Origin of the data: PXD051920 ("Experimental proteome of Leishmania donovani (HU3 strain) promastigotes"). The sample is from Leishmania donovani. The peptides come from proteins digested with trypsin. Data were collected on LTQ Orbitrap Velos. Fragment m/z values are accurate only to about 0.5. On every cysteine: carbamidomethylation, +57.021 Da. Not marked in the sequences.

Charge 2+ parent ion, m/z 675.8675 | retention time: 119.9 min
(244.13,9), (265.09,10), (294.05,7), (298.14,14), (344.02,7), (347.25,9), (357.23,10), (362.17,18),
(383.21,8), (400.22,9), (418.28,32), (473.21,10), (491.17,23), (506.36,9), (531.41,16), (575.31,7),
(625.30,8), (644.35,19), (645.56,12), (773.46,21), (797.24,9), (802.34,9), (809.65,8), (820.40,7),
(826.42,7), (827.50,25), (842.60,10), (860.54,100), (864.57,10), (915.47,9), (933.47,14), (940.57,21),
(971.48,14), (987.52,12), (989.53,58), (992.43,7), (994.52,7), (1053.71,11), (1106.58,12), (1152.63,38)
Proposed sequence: TPYESELIATVK (prob. 99%)
Intensity explained: 67%
Residues whose order the peaks leave open: T10-K12
Explained peaks:
- 344.02: b3-18
- 347.25: y3
- 362.17: b3
- 400.22: y4-18
- 418.28: y4
- 473.21: b4-18
- 491.17: b4
- 531.41: y5
- 625.30: y11(2+)
- 644.35: y6
- 773.46: y7
- 802.34: b7-18
- 820.40: b7
- 842.60: y8-18
- 860.54: y8
- 915.47: b8-18
- 933.47: b8
- 971.48: y9-18
- 989.53: y9
- 1152.63: y10